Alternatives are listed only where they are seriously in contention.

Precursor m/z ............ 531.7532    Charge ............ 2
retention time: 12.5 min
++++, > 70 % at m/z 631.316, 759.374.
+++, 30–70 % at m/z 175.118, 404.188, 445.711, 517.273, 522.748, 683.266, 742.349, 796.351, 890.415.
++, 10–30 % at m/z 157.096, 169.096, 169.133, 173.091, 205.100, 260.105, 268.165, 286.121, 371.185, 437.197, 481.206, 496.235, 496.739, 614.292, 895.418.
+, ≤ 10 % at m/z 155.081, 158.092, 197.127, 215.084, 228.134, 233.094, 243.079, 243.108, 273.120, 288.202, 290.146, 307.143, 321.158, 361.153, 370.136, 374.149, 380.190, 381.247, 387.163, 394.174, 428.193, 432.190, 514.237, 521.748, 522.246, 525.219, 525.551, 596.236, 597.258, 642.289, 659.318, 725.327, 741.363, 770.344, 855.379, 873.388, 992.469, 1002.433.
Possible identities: {"ATMQNLNDR": 0.99}
Modifications: none; Theoretical neutral mass: 1061.4924 Da; Precursor mass error: -0.5 ppm; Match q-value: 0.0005; Stretches of unproven order: none
Interpreted peaks: 155.08 b2-H2O, 158.09 y1-NH3, 173.09 b2, 175.12 y1, 205.10 int. TM-CO, 215.08 int. TM-H2O, 228.13 int. NL, 233.09 int. TM, 243.11 int. QN, 260.11 int. MQ, 273.12 y2-NH3, 286.12 b3-H2O, 290.15 y2, 361.15 int. TMQ, 371.19 y6-H2O^2, 374.15 int. MQN, 380.19 y6^2, 387.16 y3-NH3, 404.19 y3, 432.19 b4, 437.20 y7-NH3^2, 445.71 y7^2, 496.24 y8^2, 517.27 y4, 522.75 prec-H2O^2, 614.29 y5-NH3, 631.32 y5, 642.29 b6-NH3, 659.32 b6, 741.36 y6-H2O, 742.35 y6-NH3, 759.37 y6, 873.39 y7-NH3, 890.42 y7

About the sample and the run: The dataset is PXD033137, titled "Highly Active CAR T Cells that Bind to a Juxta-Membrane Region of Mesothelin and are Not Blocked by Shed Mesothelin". The sample was taken from Homo sapiens. enzyme=trypsin. The instrument used was Orbitrap Fusion.